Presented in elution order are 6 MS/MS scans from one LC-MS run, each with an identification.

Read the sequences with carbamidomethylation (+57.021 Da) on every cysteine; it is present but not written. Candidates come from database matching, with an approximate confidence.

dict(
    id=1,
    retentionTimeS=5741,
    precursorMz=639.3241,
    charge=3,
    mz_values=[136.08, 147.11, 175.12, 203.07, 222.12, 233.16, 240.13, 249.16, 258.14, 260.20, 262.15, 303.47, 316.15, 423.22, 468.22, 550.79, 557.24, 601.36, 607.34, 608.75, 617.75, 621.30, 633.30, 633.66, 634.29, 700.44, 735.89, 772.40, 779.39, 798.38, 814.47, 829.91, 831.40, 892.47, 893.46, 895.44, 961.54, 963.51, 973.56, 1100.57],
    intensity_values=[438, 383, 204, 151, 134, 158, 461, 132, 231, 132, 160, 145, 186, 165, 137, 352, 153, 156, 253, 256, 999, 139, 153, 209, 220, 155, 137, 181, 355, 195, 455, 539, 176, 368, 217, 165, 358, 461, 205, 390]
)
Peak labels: {"y1": 147.11, "y3": 423.22, "y5": 607.34, "y7": 779.39, "y8": 892.47, "y9": 963.51, "y10": 1100.57, "y10(2+)": 550.79, "y14(2+)": 735.89, "y16(2+)": 829.91, "b2": 258.14, "b2-H2O": 240.13, "b5-H2O": 557.24, "b8-H2O": 798.38, "b9-H2O(2+)": 468.22, "prec-NH3(3+)": 633.66}
What it could be: {"EKGMEAAVHAIGDLAFEK": "very high"}
Mods: none
Precursor error: -0.2 ppm
Protein match: Metal-dependent hydrolase (BATR1942_12510, A0ABN3ZBS9)
Location: 325-342
Order not shown by the fragments: E1-K2, G3-M4, E5-V8, G12-D13, L14-A15, F16-E17

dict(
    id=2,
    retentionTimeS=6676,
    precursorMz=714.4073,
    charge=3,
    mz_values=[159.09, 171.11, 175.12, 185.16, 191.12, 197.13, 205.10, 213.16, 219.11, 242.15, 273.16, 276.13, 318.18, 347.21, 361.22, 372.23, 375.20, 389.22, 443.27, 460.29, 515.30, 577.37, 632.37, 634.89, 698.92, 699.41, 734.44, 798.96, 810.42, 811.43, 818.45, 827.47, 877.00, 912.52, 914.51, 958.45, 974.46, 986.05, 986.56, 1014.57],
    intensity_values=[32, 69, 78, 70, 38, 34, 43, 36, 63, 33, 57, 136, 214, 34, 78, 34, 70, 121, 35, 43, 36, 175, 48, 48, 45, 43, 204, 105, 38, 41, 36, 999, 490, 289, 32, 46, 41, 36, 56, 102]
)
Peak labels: {"y1": 175.12, "y4": 515.30, "y10(2+)": 577.37, "y11(2+)": 634.89, "y12(2+)": 698.92, "y13(2+)": 734.44, "y14(2+)": 798.96, "y15(2+)": 827.47, "y16(2+)": 877.00, "y17(2+)": 912.52, "y18(2+)": 986.05, "y19(2+)": 1014.57, "b2": 171.11, "b3": 318.18, "b4": 389.22, "y15-H2O(2+)": 818.45, "a4": 361.22, "int IV-CO": 185.16, "int FA-CO": 191.12, "int VP": 197.13, "int GF": 205.10, "int IV": 213.16, "int FA": 219.11, "int GFA": 276.13, "int GFAV": 375.20, "y18(2+) M+1": 986.56}
What it could be: {"LGFAVGEAQDLLIVTVPSRR": "very high"}
Mods: none
Precursor error: -0.2 ppm
Protein match: Phenylalanine--tRNA ligase beta subunit (pheT, A0ABM5LZQ7)
Location: 441-460
Order not shown by the fragments: L11-V16, P17-R19

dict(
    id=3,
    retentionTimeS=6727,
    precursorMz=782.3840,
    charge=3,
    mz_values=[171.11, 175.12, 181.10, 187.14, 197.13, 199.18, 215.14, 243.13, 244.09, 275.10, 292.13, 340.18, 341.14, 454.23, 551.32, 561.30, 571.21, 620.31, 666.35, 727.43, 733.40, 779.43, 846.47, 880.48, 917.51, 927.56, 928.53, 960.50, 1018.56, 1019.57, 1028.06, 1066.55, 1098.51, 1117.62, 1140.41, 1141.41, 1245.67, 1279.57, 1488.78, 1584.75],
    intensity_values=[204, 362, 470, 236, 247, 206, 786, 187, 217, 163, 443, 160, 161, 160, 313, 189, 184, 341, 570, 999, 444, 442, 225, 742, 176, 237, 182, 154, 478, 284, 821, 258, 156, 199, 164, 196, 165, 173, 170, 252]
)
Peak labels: {"y5": 551.32, "y6": 666.35, "y7": 779.43, "y8": 880.48, "y9": 1066.55, "y13": 1584.75, "b2": 243.13, "b10": 1279.57, "b9-H2O": 1098.51, "a2": 215.14, "int GSF": 292.13}
What it could be: {"EINEFKPEEYWTIDGSFLK": "high"}
Mods: none
Precursor error: +1.6 ppm
Protein match: DNA topoisomerase 1 (topA, A0ABM5LW71)
Location: 181-199
Order not shown by the fragments: E1-I2, N3-K6, P7-Y10, G15-K19

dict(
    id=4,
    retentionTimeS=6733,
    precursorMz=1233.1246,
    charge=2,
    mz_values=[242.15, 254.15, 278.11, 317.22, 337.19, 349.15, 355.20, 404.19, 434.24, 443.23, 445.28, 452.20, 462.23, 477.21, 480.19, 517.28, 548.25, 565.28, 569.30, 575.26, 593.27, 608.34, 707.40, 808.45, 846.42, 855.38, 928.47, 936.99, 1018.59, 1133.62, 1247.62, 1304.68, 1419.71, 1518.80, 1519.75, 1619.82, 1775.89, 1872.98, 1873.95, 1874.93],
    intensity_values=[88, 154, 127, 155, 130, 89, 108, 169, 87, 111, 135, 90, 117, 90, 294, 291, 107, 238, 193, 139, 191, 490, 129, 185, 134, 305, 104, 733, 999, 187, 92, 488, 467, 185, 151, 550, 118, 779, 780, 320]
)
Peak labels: {"y3": 317.22, "y4": 445.28, "y5": 608.34, "y6": 707.40, "y7": 808.45, "y9": 1018.59, "y10": 1133.62, "y12": 1304.68, "y13": 1419.71, "y14": 1518.80, "y15": 1619.82, "y17": 1775.89, "y18": 1872.98, "y18(2+)": 936.99, "b3": 242.15, "b5": 462.23, "b6": 593.27, "b9": 846.42, "y18-NH3(2+)": 928.47, "b6-H2O": 575.26, "a5": 434.24, "a6": 565.28, "int PGV": 254.15, "int GYG": 278.11, "int PGVT": 355.20}
What it could be: {"AIGYGMPGVTVDGNDPLTVYQAVK": "very high"}
Mods: none
Precursor error: +1.6 ppm
Protein match: 2-oxoisovalerate dehydrogenase subunit alpha (BATR1942_10330, A0ABM5LYH4)
Location: 204-227
Order not shown by the fragments: A1-G3, Y4-G5, G8-V9, G13-N14, P16-L17, A22-K24

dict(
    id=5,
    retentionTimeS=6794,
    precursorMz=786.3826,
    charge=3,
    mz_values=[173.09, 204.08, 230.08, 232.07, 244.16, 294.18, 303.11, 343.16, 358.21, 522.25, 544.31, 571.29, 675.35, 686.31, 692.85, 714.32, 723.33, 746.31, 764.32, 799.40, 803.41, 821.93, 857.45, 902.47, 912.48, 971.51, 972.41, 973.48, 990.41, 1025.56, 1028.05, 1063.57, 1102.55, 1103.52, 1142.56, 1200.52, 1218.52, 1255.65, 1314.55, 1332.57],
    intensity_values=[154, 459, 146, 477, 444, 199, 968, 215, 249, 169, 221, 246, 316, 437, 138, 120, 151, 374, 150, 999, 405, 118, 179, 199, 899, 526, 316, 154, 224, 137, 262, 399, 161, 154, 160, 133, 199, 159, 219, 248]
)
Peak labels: {"y2": 294.18, "y4": 571.29, "y5": 686.31, "y6": 799.40, "y7": 912.48, "y8": 1025.56, "b6": 764.32, "b8": 990.41, "b10": 1218.52, "b11": 1332.57, "b12(2+)": 723.33, "b6-H2O": 746.31, "b8-H2O": 972.41, "b10-H2O": 1200.52, "b11-H2O": 1314.55, "b12-H2O(2+)": 714.32, "a2": 173.09, "int DN": 230.08, "int LDN": 343.16}
What it could be: {"EAYDREPELDNLLLDNYFK": "very high"}
Mods: none
Precursor error: +1.6 ppm
Protein match: 6-phosphogluconate dehydrogenase, decarboxylating (BATR1942_10240, A0ABN3ZBJ5)
Location: 377-395
Order not shown by the fragments: E1-E6, P7-E8, L9-D10, N16-Y17, F18-K19
Looks chimeric with: CAAIDLAGRDVLEAVQMSVNPK (3+), giving b2 232.07, y2 244.16, b3 303.11, y3 358.21, y5 544.31, y6 675.35, y7 803.41, y8 902.47, y10 1102.55, b11 1142.56

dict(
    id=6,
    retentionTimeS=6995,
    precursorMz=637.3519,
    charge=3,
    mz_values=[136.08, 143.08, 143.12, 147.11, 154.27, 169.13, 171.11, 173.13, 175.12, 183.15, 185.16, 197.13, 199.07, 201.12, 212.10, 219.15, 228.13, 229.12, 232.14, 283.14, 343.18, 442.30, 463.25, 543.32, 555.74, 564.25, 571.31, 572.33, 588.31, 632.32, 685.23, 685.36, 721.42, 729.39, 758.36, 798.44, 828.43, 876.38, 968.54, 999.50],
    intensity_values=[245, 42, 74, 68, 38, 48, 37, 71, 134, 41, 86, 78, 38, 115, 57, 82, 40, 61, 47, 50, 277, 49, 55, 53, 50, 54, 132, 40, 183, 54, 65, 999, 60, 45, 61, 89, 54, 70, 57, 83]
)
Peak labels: {"y1": 175.12, "y2": 232.14, "y6": 588.31, "y7": 685.36, "y7(2+)": 343.18, "y8": 798.44, "y10": 968.54, "b2": 143.08, "b9": 758.36, "b12": 999.50, "b4-H2O": 283.14, "int GL-CO": 143.12, "int GL": 171.11, "int LS-CO": 173.13, "int LS": 201.12, "int PGG": 212.10, "int GGL": 228.13}
What it could be: {"AAASAGLSELAGLLPGGLEGR": "high"}
Mods: none
Precursor error: +3.7 ppm
Protein match: ABC membrane transporter (ATP-binding protein) required for cytochrome bd function (BATR1942_17335, A0ABM5M2H7)
Location: 436-456
Order not shown by the fragments: A3-E9, L10-A11, G16-E19

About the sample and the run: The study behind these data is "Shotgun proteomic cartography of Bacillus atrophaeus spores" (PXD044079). Species: Bacillus atrophaeus ATCC 9372. Experimental condition: strain: ATCC 9372; material: spores; extract: SDS-PAGE single band, trypsin digest. Protease used: trypsin. Note that the instrument was Q Exactive HF.